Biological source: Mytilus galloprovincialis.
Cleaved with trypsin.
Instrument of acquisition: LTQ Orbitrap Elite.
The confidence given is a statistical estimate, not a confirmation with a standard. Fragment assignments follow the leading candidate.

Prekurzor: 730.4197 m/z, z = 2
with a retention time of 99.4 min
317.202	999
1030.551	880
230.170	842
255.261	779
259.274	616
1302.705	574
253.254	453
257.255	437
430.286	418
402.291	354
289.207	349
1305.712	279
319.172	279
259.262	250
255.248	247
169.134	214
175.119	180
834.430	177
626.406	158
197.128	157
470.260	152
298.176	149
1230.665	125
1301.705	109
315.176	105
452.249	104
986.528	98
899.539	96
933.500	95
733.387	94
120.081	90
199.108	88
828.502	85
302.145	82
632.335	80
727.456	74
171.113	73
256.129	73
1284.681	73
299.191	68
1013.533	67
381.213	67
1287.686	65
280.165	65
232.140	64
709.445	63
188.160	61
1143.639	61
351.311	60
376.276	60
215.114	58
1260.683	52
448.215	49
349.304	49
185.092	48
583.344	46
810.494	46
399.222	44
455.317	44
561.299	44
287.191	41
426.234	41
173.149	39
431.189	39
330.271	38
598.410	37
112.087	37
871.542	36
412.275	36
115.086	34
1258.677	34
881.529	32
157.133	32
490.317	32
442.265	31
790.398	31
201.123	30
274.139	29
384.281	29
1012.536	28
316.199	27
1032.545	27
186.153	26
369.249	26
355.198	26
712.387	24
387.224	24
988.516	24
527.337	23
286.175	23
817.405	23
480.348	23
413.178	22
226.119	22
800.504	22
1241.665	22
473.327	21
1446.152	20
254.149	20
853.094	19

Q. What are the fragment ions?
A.
175.119  y1+
232.140  y2+
319.172  y3+
448.215  y4+
561.299  y5+
632.335  y6+
733.387  y7+
834.430  y8+
933.500  y9+
1030.551  y10+
1143.639  y11+
317.202  b1+
430.286  b2+
527.337  b3+
626.406  b4+
727.456  b5+
828.502  b6+
899.539  b7+
215.114  y2-NH3+
302.145  y3-NH3+
431.189  y4-NH3+
817.405  y8-NH3+
1012.536  y10-H2O+
1013.533  y10-NH3+
412.275  b2-H2O+
709.445  b5-H2O+
810.494  b6-H2O+
881.529  b7-H2O+
289.207  a1+
402.291  a2+
598.410  a4+
800.504  a6+
871.542  a7+
256.129  internal TTA-H2O
274.139  internal TTA
280.165  internal PVT-H2O
286.175  internal TAI
298.176  internal PVT
387.224  internal TTAI
399.222  internal PVTT
470.260  internal PVTTA
583.344  internal PVTTAI
112.087  immonium R-NH3
230.170  tag ion

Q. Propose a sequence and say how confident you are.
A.
#1 [TMT6plex]-SIPVTTAIESGR - near certain

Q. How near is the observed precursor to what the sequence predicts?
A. That is an error of +0.2 ppm, since the calculated m/z is 730.4195.